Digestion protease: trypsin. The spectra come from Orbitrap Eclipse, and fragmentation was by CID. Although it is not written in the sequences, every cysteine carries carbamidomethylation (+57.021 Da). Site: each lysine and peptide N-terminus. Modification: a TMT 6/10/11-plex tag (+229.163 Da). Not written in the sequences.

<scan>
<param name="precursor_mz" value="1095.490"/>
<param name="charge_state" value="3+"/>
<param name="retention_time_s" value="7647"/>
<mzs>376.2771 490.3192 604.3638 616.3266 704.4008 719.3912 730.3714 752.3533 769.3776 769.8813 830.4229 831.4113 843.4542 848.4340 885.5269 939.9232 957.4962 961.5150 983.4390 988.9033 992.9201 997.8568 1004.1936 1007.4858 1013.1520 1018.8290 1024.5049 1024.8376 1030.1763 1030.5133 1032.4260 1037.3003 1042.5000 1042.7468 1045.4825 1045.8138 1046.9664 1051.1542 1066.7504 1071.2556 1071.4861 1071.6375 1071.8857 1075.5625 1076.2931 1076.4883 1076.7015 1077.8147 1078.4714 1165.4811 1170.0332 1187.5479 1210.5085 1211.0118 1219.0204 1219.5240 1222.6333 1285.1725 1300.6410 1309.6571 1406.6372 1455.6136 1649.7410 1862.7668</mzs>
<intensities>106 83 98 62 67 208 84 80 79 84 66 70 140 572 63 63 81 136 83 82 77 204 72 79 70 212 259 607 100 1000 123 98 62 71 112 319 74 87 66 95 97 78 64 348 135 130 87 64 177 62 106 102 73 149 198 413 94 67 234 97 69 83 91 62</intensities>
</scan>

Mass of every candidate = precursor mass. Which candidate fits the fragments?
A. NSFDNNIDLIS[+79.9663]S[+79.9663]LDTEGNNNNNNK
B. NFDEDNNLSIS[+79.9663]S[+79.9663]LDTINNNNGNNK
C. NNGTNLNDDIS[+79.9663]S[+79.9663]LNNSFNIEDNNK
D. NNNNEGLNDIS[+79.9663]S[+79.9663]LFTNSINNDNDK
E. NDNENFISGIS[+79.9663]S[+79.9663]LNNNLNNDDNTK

Choice C (NNGTNLNDDIS[+79.9663]S[+79.9663]LNNSFNIEDNNK). Matches (b and y ions) = 3 for A, 4 for B, 17 for C, 1 for D and 1 for E.

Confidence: highly likely, 90%
Next best: NNGTNLNDDISS[+79.9663]LNNS[+79.9663]FNIEDNNK - less likely, 5%
Peak identities, taking the likeliest candidate: 848.43 -> y5 | 1075.56 -> y7 | 1300.64 -> b10 | 719.39 -> y4 | 843.45 -> b6 | 961.52 -> y6 | 376.28 -> y1 | 1187.55 -> b9 | 604.36 -> y3 | 1309.66 -> y9 | 1222.63 -> y8 | 1649.74 -> b13-H3PO4 | 769.88 -> y11++ isotope | 730.37 -> b5 | 490.32 -> y2 | 957.50 -> b7 | 769.38 -> y11++ | 992.92 -> y14++ | 831.41 -> y5-NH3 | 830.42 -> y5-H2O | 616.33 -> b4